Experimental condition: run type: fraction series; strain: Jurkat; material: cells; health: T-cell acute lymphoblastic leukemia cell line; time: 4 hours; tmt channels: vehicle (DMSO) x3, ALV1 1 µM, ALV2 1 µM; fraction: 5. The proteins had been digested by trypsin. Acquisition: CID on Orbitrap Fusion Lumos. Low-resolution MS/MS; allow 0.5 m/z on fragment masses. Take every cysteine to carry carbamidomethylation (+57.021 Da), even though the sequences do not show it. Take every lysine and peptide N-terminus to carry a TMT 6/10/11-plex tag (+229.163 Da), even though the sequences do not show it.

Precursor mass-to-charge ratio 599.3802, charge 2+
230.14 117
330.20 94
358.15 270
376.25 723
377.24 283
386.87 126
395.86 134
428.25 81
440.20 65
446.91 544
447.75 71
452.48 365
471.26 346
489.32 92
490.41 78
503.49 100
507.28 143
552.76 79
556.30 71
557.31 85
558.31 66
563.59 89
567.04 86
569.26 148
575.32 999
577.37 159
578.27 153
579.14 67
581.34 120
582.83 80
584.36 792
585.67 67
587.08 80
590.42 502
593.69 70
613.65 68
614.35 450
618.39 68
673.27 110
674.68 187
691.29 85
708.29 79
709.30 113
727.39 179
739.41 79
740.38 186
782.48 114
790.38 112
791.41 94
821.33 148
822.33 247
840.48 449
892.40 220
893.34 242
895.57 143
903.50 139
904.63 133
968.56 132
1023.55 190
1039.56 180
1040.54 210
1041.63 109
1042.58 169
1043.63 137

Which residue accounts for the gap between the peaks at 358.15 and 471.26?
Spacing 113.11 -> leucine or isoleucine (L/I), residue mass 113.08.

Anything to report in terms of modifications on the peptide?
No, nothing to report.

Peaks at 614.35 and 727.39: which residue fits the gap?
Taking the difference yields 113.04, in agreement with leucine or isoleucine (L/I), residue mass 113.08.

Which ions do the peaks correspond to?
y5 614.35
y6 +I 727.39
y7 +L 840.48
b1 +Q 358.15
b2 +L 471.26
b3 +I 584.36
b5 +PT 782.48
b6 +L 895.57
b7 +Q 1023.55
a1 330.20
a3 556.30
parent-H2O++ 590.42

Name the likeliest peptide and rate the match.
QLIPTLQR
Confidence: confident